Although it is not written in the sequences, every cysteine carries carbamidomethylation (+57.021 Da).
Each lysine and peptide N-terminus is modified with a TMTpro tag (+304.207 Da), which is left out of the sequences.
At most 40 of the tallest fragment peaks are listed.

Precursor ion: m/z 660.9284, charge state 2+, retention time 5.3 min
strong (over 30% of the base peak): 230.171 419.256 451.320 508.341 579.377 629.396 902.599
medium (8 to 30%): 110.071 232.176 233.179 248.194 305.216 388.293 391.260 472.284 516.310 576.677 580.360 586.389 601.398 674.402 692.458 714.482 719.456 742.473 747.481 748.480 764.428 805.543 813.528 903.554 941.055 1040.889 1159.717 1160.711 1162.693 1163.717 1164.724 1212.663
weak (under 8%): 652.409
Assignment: NPLIAGK
Conf.: very high, 99%
PTMs: only the fixed ones
Share of listed intensity explained: 59%
Bond coverage: 6 of 6
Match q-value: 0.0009
Residues the ladder does not order: none
Peaks accounted for:
  305.216 intact tag
  391.260 a1+
  419.256 b1+
  451.320 y1+
  508.341 y2+
  516.310 b2+
  579.377 y3+
  601.398 a3+
  629.396 b3+
  652.409 parent-NH3++
  692.458 y4+
  714.482 a4+
  742.473 b4+
  805.543 y5+
  902.599 y6+

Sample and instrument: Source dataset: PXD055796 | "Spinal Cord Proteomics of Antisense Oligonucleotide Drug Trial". Species of origin: Homo sapiens. Conditions of this sample: run type: fraction series; material: spinal cord tissue; extract: high-pH reversed-phase peptide fraction; fraction: 25. The proteins underwent trypsin digestion. Mass spectrometer: Orbitrap Astral. Fragmentation method: HCD.